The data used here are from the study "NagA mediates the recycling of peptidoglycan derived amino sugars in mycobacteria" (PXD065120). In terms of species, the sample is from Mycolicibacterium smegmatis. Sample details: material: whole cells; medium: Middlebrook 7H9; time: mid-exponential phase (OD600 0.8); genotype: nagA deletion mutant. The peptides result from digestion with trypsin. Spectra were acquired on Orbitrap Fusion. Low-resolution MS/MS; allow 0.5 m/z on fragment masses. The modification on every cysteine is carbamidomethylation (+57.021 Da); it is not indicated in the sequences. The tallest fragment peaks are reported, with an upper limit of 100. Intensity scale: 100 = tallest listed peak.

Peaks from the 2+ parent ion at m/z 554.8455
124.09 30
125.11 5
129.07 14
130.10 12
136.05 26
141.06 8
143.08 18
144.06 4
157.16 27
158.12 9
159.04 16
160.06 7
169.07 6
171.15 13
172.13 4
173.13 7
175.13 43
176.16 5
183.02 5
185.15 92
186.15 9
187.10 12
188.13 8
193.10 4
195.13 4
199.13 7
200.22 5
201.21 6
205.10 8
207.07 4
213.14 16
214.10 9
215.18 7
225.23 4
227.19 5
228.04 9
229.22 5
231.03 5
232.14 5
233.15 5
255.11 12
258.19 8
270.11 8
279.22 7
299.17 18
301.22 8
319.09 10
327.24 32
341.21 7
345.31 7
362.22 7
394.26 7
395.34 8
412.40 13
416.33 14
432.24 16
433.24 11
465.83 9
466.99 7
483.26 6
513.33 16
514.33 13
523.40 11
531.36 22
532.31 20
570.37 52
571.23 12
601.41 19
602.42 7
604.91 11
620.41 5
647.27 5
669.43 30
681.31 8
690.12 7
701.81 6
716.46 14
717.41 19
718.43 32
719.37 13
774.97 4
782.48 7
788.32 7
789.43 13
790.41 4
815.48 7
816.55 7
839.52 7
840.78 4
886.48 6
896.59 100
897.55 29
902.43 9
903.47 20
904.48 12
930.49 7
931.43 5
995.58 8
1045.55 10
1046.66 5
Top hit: IVGGLVGPGALR (confidence 99%)
Mods: none
Calculated monoisotopic mass: 1107.6764 Da
Share of listed intensity explained: 41%
Cleavages seen: 9 of 11
Protein match: Carboxyltransferase subunit of acetyl-CoA carboxylase (accD3, I7G8E8)
Protein positions: 302-313
Species: Mycolicibacterium smegmatis
Precursor neutral mass: 1107.676 Da
Order not shown by the fragments: G9-L11
Identified fragments: 157.16 y1-H2O | 175.13 y1 | 185.15 a2 | 195.13 b2-H2O | 213.14 b2 | 299.17 a4 | 327.24 b4 | 341.21 y3-H2O | 412.40 a5 | 416.33 y4 | 513.33 y5 | 570.37 y6 | 571.23 y6 M+1 | 669.43 y7 | 782.48 y8 | 839.52 y9 | 896.59 y10 | 897.55 y10 M+1 | 995.58 y11